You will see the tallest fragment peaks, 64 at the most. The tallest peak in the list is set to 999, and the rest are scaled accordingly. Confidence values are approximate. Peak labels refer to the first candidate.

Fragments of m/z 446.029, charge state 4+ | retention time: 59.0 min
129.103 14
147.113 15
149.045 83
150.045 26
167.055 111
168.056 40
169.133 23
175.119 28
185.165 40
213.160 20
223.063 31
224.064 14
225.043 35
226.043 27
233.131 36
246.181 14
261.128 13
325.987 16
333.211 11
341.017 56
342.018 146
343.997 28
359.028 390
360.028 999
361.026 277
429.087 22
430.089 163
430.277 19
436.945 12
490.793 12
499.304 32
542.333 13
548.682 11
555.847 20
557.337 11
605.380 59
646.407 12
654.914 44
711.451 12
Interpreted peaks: 175.119 is y1, 233.131 is a2, 261.128 is b2, 436.945 is y11^3, 490.793 is y8-NH3^2, 499.304 is y8^2, 555.847 is y9^2, 605.380 is y10^2, 646.407 is y11-NH3^2, 654.914 is y11^2, 711.451 is y12^2
Top hit: M(ox)LVIVVLPVRNSLRR, very likely
Modified residues: oxidation on M1 | Chemical formula: C79H145N25O19S | Theoretical neutral mass: 1780.0869 Da | Share of listed intensity explained: 10% | Bond coverage: 7 of 14 | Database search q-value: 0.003 | Source protein: E3 ubiquitin-protein ligase MYCBP2 (Mycbp2, Q7TPH6) | Species: Mus musculus | Measured neutral mass: 1780.087 Da | Residues whose order the peaks leave open: M1-L2, P8-R14

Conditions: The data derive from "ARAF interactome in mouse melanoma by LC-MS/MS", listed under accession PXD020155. The biological material was derived from Mus musculus. Sample conditions: strain: NRAS-mutated mouse melanoma cells; material: cultured melanoma cells; medium: HAM F-12 with 10% fetal bovine serum; extract: anti-ARAF immunoprecipitation, on-bead tryptic digest. The peptides come from proteins digested with trypsin. Tandem mass spectra were obtained on Q Exactive HF-X by means of HCD fragmentation.